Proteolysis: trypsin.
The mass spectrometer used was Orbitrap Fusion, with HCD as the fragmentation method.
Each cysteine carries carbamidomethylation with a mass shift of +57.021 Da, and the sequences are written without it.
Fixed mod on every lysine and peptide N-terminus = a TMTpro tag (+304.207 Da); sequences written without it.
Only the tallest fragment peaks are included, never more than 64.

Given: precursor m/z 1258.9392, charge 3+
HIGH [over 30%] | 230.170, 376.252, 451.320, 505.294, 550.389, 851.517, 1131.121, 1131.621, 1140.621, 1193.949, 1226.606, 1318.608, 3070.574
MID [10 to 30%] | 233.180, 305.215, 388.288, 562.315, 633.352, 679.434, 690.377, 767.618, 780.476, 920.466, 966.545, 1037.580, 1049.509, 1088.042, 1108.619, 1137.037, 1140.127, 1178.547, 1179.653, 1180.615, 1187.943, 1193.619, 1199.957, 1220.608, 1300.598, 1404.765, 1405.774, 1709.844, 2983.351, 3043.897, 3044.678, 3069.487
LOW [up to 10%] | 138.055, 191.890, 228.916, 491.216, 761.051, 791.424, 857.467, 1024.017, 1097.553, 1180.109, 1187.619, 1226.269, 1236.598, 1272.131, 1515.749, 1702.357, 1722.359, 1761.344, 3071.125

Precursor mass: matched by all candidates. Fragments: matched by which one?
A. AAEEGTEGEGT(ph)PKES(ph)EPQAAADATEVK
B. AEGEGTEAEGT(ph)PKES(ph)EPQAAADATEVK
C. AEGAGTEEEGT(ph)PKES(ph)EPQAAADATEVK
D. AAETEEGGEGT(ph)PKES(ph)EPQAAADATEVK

AEGAGTEEEGT(ph)PKES(ph)EPQAAADATEVK, choice C.

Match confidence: high
Matched peaks:
305.215: intact tag
376.252: b1
451.320: y1
505.294: b2
550.389: y2
562.315: b3
633.352: b4
679.434: y3
690.377: b5
780.476: y4
791.424: b6
851.517: y5
920.466: b7
966.545: y6
1037.580: y7
1049.509: b8
1108.619: y8
1131.121: y16-98^2+
1131.621: y16-98^2+ isotope
1137.037: b16-98^2+
1178.547: b9
1179.653: y9
1180.109: y16^2+
1180.615: y16^2+ isotope
1226.269: precursor-98^3+
1318.608: b11-98
1404.765: y11
1405.774: y11 isotope